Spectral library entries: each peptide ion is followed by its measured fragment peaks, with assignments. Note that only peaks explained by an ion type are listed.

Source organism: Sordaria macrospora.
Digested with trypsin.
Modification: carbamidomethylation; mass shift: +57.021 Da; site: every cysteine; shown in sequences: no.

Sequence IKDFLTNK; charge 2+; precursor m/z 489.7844
peak 129.102 / 100 y1-H2O
peak 737.381 / 34 y6
peak 86.097 / 28 Imm-L/I
peak 84.081 / 14 Imm-K-NH3
peak 865.475 / 10 y7
peak 362.203 / 10 y3
peak 261.156 / 10 y2
peak 622.357 / 9 y5
peak 433.243 / 8 y7++
peak 263.101 / 6 internal-DF
peak 147.113 / 5 y1
peak 242.186 / 5 b2
peak 376.188 / 5 internal-DFL
peak 475.286 / 4 y4
peak 244.129 / 4 y2-NH3
peak 357.212 / 3 b3
peak 477.234 / 3 internal-DFLT
peak 424.729 / 2 y7-NH3++
peak 130.086 / 2 y1-NH3
peak 345.176 / 2 y3-NH3
peak 225.160 / 2 b2-NH3
Probability correct: 99%